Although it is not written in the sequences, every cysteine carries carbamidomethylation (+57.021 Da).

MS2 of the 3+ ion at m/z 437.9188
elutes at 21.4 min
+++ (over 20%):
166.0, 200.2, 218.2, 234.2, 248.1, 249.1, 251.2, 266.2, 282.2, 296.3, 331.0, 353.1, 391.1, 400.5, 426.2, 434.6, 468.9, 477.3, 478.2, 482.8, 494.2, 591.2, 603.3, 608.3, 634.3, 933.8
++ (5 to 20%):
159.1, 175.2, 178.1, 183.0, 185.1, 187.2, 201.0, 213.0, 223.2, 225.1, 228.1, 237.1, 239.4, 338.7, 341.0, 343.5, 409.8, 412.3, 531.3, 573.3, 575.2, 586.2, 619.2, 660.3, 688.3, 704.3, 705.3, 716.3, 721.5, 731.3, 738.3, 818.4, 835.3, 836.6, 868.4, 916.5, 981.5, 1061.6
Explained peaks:
218.2 → y2 +AK
331.0 → y3 +I
166.0 → y3²⁺
494.2 → y4 +Y
608.3 → y5 +N
721.5 → y6 +L
836.6 → y7 +D
1061.6 → y9 +KP
531.3 → y9²⁺
400.5 → y10³⁺ +H
251.2 → b2 +IH
591.2 → b5 +KPD
296.3 → b5²⁺
704.3 → b6 +L
818.4 → b7 +N
981.5 → b8 +Y
200.2 → y2-H2O
477.3 → y4-NH3
223.2 → a2
409.8 → b7²⁺ or y7-H2O²⁺
Likeliest peptide: IHKPDLNYIAK [firm, 99%]
Modifications: none
Elemental formula: C61H98N16O16
Precursor mass error: -0.1 ppm
From protein: Collagen alpha-5(VI) chain (COL6A5, A8TX70)
Residues: 2142-2152
Species: Homo sapiens
Order taken from the database: K3-P4, A10-K11

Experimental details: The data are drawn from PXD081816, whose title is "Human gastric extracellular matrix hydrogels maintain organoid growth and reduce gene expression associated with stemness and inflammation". organism=Homo sapiens. Protease for the digest: trypsin. Measured on Orbitrap Eclipse. Expect fragment mass errors of up to 0.5 m/z.